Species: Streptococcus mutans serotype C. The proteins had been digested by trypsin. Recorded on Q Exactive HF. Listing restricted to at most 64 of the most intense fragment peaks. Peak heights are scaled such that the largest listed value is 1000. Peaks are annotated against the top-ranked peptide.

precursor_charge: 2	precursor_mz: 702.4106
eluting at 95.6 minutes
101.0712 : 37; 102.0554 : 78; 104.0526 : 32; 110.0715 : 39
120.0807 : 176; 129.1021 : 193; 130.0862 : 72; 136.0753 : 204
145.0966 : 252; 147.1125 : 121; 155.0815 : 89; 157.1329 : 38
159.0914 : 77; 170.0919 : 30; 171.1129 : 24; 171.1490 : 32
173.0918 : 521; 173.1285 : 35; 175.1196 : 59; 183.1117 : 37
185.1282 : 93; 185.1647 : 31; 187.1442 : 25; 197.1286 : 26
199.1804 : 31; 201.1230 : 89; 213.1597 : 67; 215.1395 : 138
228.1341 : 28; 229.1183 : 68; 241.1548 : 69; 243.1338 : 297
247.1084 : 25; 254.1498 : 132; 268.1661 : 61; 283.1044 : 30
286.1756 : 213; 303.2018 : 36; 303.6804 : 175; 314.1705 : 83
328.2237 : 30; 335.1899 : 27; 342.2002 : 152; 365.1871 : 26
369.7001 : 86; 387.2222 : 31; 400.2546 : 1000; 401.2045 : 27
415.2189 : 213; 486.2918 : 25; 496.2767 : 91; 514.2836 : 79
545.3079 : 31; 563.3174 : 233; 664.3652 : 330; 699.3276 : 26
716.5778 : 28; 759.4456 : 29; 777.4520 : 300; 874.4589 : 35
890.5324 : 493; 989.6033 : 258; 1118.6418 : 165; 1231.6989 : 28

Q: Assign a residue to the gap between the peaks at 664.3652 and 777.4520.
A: The spacing of 113.0868 matches leucine or isoleucine (L/I), whose residue mass is 113.0841.

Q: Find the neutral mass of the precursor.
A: 1402.807 Da, where the mass equals 2 times (m/z − 1.00728).

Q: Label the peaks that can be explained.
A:
mz,ion
147.11,y1 +K
303.20,y3 +GV
400.25,y4 +P
563.32,y5 +Y
664.37,y6 +T
777.45,y7 +L
890.53,y8 +L
989.60,y9 +V
1118.64,y10 +E
173.09,b2 +TA
286.18,b3 +L
415.22,b4 +E
514.28,b5 +V
129.10,y1-H2O
130.09,y1-NH3
759.45,y7-H2O
155.08,b2-H2O
268.17,b3-H2O
496.28,b5-H2O
145.10,a2
387.22,a4
486.29,a5
157.13,AL-CO internal
185.13,AL internal
185.16,VL-CO internal
187.14,LT-CO internal
197.13,LT-H2O internal
201.12,EV-CO internal
213.16,VL internal
215.14,LT internal
229.12,EV internal
243.13,LE internal
254.15,PGV internal
314.17,ALE internal
328.22,LLT internal
342.20,LEV internal
102.06,imm. E
136.08,imm. Y

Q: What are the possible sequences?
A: TALEVLLTYPGVK
Estimated confidence: 0.99
Competing matches: none close